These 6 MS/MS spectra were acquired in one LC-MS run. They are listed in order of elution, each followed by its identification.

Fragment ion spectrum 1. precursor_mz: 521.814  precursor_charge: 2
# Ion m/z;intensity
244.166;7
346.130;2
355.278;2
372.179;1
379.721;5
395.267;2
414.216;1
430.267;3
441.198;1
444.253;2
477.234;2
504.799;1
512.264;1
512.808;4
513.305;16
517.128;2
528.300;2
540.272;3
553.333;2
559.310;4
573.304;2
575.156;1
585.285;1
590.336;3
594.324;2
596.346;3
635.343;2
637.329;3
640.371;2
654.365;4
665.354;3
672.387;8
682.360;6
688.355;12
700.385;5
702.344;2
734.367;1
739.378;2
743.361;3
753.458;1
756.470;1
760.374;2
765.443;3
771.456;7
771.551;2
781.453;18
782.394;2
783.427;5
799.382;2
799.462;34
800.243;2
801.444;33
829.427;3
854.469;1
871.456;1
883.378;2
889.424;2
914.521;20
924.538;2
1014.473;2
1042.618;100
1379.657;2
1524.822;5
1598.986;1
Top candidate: KLLEESVPK
Probability correct: 0.99
Mods: none
Elemental formula: C47H83N11O15
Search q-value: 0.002
Order not shown by the fragments: P8-K9
Ions assigned:
m/z 244.166: y2+
m/z 372.179: int(LEE)
m/z 430.267: y4+
m/z 512.808: parent-H2O++
m/z 513.305: parent-NH3++
m/z 559.310: y5+
m/z 688.355: y6+
m/z 700.385: b6+
m/z 781.453: b7-H2O+
m/z 783.427: y7-H2O+
m/z 799.462: b7+
m/z 801.444: y7+
m/z 914.521: y8+
m/z 1042.618: parent+

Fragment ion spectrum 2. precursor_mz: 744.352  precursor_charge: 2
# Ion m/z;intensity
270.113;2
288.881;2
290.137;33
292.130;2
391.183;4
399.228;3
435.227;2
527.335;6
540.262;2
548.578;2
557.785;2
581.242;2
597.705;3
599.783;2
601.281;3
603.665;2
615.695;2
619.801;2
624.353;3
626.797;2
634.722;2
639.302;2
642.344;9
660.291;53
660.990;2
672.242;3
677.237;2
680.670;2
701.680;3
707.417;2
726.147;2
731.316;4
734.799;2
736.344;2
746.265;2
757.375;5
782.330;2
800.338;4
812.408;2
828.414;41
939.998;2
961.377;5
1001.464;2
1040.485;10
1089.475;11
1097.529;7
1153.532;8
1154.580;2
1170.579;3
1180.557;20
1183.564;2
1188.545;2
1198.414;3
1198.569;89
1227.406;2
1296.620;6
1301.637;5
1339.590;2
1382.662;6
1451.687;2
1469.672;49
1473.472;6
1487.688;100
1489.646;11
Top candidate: GEIVKDDAPDGTPSS
Probability correct: 0.99
Mods: none
Elemental formula: C61H98N16O27
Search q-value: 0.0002
Protein match: Polymer-forming cytoskeletal protein (AM587_10008320, W2NW37)
Protein positions: 189-203
Order not shown by the fragments: G1-E2, P9-D10, P13-S14
Ions assigned:
m/z 290.137: y3+
m/z 391.183: y4+
m/z 399.228: b4+
m/z 540.262: b11-H2O++
m/z 599.783: b12++
m/z 639.302: b13-H2O++
m/z 642.344: b6+
m/z 660.291: y7+
m/z 731.316: y8+
m/z 757.375: b7+
m/z 828.414: b8+
m/z 961.377: y10+
m/z 1040.485: b10+
m/z 1089.475: y11+
m/z 1097.529: b11+
m/z 1180.557: b12-H2O+
m/z 1188.545: y12+
m/z 1198.569: b12+
m/z 1301.637: y13+
m/z 1382.662: b14+
m/z 1487.688: parent+

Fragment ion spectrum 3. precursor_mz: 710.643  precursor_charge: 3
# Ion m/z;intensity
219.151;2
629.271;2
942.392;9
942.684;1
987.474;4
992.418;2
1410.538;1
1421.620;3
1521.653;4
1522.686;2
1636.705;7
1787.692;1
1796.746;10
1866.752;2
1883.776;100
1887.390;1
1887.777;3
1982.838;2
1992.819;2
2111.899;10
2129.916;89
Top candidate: FVSC(cam)DADNAYKDDNGDPVK
Probability correct: 0.90
Mods: carbamidomethylation on C4
Elemental formula: C89H132N24O35S
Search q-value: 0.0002
Order not shown by the fragments: D5-Y10, K11-D16, P17-V18
Ions assigned:
m/z 219.151: a2+
m/z 942.392: y17++
m/z 987.474: y9+
m/z 992.418: b18++
m/z 1636.705: y15+
m/z 1787.692: b16+
m/z 1796.746: y16+
m/z 1866.752: b17-H2O+
m/z 1883.776: y17+
m/z 1982.838: y18+
m/z 2129.916: parent+

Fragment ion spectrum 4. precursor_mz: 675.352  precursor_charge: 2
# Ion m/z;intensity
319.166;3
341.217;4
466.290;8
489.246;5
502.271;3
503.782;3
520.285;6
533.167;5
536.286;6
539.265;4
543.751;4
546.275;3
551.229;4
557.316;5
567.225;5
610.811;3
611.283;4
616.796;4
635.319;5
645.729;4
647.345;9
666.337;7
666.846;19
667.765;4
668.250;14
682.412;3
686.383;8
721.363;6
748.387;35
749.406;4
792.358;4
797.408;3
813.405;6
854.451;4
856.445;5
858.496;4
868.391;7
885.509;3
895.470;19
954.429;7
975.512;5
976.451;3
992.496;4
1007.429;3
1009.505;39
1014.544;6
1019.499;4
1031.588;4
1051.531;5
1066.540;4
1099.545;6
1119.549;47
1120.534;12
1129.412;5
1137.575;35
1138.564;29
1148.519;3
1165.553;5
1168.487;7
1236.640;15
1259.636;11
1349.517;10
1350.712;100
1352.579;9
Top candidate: IVQNFTQEATAK
Probability correct: 0.90
Mods: none
Elemental formula: C59H96N16O20
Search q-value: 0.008
Order not shown by the fragments: Q7-K12
Ions assigned:
m/z 341.217: b3+
m/z 647.345: y6+
m/z 666.846: parent-NH3++
m/z 748.387: y7+
m/z 895.470: y8+
m/z 992.496: y9-NH3+
m/z 1009.505: y9+
m/z 1119.549: y10-H2O+
m/z 1120.534: y10-NH3+
m/z 1137.575: y10+
m/z 1236.640: y11+

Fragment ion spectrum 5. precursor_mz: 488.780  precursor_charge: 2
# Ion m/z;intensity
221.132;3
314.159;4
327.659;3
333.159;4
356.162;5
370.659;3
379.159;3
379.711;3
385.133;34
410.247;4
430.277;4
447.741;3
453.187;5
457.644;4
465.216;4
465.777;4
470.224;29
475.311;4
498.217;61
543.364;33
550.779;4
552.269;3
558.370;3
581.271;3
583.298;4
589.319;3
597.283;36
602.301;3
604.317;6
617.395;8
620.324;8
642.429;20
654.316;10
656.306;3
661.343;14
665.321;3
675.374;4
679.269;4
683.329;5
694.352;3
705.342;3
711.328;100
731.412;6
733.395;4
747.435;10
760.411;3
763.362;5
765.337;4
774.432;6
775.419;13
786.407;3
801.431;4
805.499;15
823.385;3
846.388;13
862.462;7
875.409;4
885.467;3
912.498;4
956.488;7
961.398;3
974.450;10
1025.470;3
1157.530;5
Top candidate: GNYVLVVGR
Probability correct: 0.90
Mods: none
Elemental formula: C44H73N13O12
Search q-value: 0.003
Order not shown by the fragments: G1-N2, V6-R9
Ions assigned:
m/z 430.277: y4+
m/z 543.364: y5+
m/z 642.429: y6+
m/z 805.499: y7+

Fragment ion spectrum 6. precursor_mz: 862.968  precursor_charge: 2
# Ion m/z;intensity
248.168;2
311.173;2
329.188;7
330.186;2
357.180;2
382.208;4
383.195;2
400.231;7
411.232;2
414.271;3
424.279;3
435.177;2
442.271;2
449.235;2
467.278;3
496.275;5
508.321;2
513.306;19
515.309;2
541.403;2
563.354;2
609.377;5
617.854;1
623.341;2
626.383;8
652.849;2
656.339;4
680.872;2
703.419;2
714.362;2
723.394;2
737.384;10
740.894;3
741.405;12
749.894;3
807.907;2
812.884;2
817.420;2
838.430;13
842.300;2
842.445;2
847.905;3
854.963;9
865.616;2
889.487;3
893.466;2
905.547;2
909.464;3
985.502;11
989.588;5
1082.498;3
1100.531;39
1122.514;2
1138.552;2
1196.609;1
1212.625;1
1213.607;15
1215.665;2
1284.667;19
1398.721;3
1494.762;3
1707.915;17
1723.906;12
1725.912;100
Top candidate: LNTLAIDFTNNFITK
Probability correct: 0.90
Mods: none
Elemental formula: C79H125N19O24
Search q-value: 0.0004
Protein match: ATP synthase subunit alpha (atp1, A0A222AK68)
Protein positions: 495-509
Order not shown by the fragments: L1-T3, F8-N11, F12-K15
Ions assigned:
m/z 311.173: b3-H2O+
m/z 329.188: b3+
m/z 414.271: a4+
m/z 442.271: b4+
m/z 496.275: b5-NH3+
m/z 508.321: y4+
m/z 513.306: b5+
m/z 626.383: b6+
m/z 723.394: b7-H2O+
m/z 740.894: y13-NH3++
m/z 741.405: b7+
m/z 1082.498: y9-NH3+
m/z 1212.625: y10+

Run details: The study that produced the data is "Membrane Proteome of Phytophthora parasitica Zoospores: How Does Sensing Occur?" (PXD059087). The sample was prepared from Phytophthora nicotianae. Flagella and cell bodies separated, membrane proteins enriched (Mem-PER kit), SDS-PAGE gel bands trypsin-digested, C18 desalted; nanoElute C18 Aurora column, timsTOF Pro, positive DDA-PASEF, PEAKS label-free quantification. Experimental condition: material: zoospore flagella membrane fraction; time: zoospore stage; medium: V8 liquid medium, then 2% water agar for 7 days, zoospores released in water; extract: membrane-enriched (Mem-PER), SDS-PAGE gel band in-gel tryptic digest. Digestion: trypsin. Instrument = timsTOF Pro.